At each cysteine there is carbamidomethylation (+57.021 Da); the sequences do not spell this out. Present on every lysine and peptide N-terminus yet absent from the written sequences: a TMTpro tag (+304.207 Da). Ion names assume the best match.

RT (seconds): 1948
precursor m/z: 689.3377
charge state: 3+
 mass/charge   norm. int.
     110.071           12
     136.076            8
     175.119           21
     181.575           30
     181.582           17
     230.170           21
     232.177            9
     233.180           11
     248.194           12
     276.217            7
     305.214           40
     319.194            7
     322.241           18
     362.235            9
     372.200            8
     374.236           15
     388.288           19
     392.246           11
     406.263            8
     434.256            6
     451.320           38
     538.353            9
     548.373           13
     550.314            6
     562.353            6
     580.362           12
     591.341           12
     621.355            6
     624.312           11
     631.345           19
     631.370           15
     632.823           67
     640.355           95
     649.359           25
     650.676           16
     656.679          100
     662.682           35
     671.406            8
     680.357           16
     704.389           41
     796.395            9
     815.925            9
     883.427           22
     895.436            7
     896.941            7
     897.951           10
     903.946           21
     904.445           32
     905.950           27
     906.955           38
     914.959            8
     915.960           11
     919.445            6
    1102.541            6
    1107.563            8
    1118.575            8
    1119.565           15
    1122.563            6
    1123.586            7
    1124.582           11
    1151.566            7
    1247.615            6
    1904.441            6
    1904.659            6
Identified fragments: {"175.119": "y1", "796.395": "y7", "883.427": "y8", "632.823": "y11 2+", "392.246": "b1", "550.314": "b3", "621.355": "b4", "1247.615": "y11-NH3", "624.312": "y11-NH3 2+", "704.389": "b5-H3PO4", "815.925": "b14-H3PO4 2+", "656.679": "parent-H3PO4 3+", "372.200": "QRS internal", "136.076": "Y immonium", "305.214": "intact tag"}
Ranking:
  SGTAT[Phospho]PQRSGSISNYR (confidence 0.99)
Elemental formula: C76[13C]7H138N25[15N]2O32P
Calculated mass: 2064.9914 Da
Error: -0.1 ppm
Backbone bonds with an ion: 7 of 15
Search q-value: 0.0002
Observed mass: 2064.991 Da

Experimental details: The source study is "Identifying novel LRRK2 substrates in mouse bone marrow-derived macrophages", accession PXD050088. Organism(s): Mus musculus. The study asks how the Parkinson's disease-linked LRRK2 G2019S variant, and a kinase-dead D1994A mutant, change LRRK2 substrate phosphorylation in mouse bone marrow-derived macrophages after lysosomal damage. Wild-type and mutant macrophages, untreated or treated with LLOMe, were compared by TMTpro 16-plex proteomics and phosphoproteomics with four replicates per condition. Conditions of this sample: material: bone marrow-derived macrophages. Protein cleavage by trypsin. Measured on Orbitrap Eclipse (HCD).